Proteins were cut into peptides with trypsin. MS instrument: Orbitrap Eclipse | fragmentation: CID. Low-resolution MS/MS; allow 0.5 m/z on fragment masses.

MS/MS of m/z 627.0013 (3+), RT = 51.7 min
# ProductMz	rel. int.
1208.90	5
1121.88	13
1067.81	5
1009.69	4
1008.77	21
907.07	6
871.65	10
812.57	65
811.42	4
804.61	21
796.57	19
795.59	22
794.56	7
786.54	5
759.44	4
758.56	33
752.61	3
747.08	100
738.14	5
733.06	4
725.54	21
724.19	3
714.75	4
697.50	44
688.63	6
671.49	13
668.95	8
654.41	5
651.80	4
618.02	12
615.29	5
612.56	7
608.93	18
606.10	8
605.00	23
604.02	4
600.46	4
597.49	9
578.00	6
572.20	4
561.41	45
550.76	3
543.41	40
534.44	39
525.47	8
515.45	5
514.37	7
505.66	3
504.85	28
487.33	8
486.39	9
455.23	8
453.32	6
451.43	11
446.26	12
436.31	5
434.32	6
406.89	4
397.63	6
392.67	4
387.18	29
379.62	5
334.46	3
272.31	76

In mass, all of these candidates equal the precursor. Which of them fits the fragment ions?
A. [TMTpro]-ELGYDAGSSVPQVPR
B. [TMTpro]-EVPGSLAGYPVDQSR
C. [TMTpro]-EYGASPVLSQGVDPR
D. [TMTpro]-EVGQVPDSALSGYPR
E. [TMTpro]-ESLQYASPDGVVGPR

Choose C, [TMTpro]-EYGASPVLSQGVDPR.

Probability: 0.99
Explained peaks: 747.08 b12^2+ | 272.31 y2 | 812.57 b5 | 561.41 b8^2+ | 697.50 b11^2+ | 543.41 y5 | 534.44 y10^2+ | 758.56 y7 | 504.85 b7^2+ | 795.59 b13-18^2+ | 725.54 b4 | 804.61 b13^2+ | 1008.77 b7 | 671.49 y6 | 1121.88 b8 | 871.65 y8 | 597.49 b2 | 486.39 y4 | 525.47 y5-18 or y10-18^2+ | 668.95 b10^2+ | 794.56 b5-18 | 688.63 b11-18^2+ | 578.00 y11^2+ | 434.32 b1 | 1067.81 y10 | 738.14 b12-18^2+ | 436.31 y8^2+ | 1009.69 b7 isotope | 759.44 y7 isotope